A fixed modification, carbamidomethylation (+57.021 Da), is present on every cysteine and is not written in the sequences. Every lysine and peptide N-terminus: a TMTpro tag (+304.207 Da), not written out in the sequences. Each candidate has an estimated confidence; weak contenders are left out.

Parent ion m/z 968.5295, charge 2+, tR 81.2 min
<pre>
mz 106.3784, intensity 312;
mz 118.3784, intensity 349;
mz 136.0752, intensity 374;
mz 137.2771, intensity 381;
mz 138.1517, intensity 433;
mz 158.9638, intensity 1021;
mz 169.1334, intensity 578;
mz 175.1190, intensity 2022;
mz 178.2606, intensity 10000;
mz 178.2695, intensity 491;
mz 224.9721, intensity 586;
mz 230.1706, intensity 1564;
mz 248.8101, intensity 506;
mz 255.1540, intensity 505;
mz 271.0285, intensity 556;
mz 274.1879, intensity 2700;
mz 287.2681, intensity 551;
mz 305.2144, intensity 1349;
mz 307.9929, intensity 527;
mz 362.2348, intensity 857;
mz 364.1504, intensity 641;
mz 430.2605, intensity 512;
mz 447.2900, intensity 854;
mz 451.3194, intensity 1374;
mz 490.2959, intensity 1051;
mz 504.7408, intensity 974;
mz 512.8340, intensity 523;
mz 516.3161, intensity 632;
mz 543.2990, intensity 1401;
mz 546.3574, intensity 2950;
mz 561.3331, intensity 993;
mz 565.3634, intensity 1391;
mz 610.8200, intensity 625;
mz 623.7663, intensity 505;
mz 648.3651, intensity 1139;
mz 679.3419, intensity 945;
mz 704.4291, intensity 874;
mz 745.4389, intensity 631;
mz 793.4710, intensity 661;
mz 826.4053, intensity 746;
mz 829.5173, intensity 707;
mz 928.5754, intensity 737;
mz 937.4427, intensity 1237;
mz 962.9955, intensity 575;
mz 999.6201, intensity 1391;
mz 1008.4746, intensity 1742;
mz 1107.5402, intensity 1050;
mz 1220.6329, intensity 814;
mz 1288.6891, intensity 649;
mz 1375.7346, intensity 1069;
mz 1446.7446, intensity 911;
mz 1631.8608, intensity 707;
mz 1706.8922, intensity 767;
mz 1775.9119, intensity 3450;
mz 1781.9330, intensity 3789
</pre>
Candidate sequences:
  GQASCEAVLTVLEVR (confident)
Molecular formula: C76[13C]7H143N21[15N]2O27S
Mass error: +1.3 ppm
Share of listed intensity explained: 31%
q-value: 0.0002
Taxon: Mus musculus
Measured neutral mass: 1935.044 Da
Peak identities: 175.1190 -> y1, 274.1879 -> y2, 305.2144 -> cleaved tag, 362.2348 -> b1, 490.2959 -> b2, 516.3161 -> y4, 561.3331 -> b3, 648.3651 -> b4, 829.5173 -> y7, 928.5754 -> y8, 937.4427 -> b6, 999.6201 -> y9, 1008.4746 -> b7, 1107.5402 -> b8, 1220.6329 -> b9, 1288.6891 -> y11, 1375.7346 -> y12

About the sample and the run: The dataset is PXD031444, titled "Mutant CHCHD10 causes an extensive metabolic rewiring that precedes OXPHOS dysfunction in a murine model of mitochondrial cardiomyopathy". Sample: Mus musculus. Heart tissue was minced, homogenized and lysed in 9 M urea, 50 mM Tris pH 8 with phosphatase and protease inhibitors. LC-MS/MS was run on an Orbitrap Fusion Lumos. The sample: material: heart. The protein sample was treated with trypsin for digestion. MS/MS on Orbitrap Fusion Lumos, fragmentation by HCD.